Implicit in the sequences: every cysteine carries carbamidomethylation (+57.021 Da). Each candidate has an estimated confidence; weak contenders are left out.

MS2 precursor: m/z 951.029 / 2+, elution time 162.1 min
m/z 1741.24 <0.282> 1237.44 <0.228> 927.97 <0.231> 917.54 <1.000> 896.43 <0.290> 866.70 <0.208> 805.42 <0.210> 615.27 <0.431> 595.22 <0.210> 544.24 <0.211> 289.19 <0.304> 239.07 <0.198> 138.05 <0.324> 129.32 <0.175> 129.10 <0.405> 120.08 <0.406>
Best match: [-17.0265]-QVFGEAIKQPGITFIAAK, toss-up, 60%
Fragment ions:
120.08	imm(F)
129.10	y1-H2O
289.19	y3
544.24	b5
615.27	b6
917.54	y9

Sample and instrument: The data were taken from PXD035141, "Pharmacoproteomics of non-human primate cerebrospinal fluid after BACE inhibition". The biological material was derived from Macaca mulatta. Experimental condition: material: cerebrospinal fluid. The digest was prepared with trypsin. Instrument used: Q Exactive. Fragmentation used: HCD.